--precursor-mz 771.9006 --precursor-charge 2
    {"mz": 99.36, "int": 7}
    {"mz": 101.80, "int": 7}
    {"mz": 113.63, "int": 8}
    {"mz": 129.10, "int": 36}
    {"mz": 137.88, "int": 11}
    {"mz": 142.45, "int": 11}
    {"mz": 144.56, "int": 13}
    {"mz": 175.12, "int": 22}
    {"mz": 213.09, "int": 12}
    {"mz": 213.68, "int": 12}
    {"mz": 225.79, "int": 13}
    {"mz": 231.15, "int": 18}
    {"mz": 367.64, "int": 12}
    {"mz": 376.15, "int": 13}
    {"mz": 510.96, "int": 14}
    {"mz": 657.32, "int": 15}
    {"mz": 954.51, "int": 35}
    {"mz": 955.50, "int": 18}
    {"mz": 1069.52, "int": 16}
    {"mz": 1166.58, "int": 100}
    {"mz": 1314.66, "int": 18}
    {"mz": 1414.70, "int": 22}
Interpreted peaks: 175.12: y1 | 213.09: int(PD) | 657.32: y10 2+ | 954.51: y7 | 1069.52: y8 | 1166.58: y9 | 1414.70: y11
Best hit: KTFPDYFQVLER - almost certain, 99%
Molecular formula: C73H107N17O20 | Calculated monoisotopic mass: 1541.7878 Da | Precursor error: -0.8 ppm | Backbone bonds with an ion: 6 of 11 | Stretches of unproven order: Y6-E11

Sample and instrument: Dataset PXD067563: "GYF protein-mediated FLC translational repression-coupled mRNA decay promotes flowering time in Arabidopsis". Sample: Arabidopsis thaliana. The sample: material: seedlings; time: 1 week old; genotype: wild type; treatment: GFP-Trap pull-down; extract: GFP-Trap immunoprecipitate, on-bead digest. Digested with trypsin. The instrument was Orbitrap Eclipse, and the fragmentation method was HCD.